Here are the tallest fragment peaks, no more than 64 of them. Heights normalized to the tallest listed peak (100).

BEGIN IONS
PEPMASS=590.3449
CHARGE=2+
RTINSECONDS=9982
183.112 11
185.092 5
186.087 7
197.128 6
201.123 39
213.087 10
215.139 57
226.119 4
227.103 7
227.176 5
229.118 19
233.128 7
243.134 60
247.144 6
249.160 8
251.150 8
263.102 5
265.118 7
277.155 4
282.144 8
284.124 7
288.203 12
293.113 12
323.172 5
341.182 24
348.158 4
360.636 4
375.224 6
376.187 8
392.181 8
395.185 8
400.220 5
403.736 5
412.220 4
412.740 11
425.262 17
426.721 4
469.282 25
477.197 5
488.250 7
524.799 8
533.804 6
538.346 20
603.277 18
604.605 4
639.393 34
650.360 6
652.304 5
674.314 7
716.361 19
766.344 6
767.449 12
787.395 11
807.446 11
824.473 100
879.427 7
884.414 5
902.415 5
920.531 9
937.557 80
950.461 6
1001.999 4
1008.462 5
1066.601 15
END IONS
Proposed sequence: LELGQTLHIR [0.99]
Formula: C52H90N16O15 | Mass error: -1.6 ppm | Bonds covered: 8 of 9 | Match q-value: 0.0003 | Protein match: Large ribosomal subunit protein bL25 (rplY, Q8KCQ1) | Observed mass: 1178.675 Da | Peptide ends: one end was not made by the enzyme
Peak annotations:
internal GQ	186.09
a2	215.14
b2	243.13
internal LH	251.15
y2	288.20
y6-H2O^2	375.22
internal LGQT	400.22
y7-H2O^2	403.74
y7^2	412.74
y3	425.26
y8^2	469.28
y9-H2O^2	524.80
y9^2	533.80
y4	538.35
y5	639.39
y6	767.45
y7-NH3	807.45
y7	824.47
y8-NH3	920.53
y8	937.56
y9	1066.60

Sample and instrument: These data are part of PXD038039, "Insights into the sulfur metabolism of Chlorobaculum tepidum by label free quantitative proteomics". Sampled organism(s): Chlorobaculum tepidum TLS. Label-free proteomics of the green sulfur bacterium Chlorobaculum tepidum at different metabolic states: sulfur production (10 h), start (20 h) and end (40 h) of sulfur consumption after incubation. Whole cell lysates and purified extracellular sulfur globules were analysed. Recorded for this sample: material: whole cell lysate; time: 20 hours post incubation. The digestion used trypsin. Fragmentation | HCD.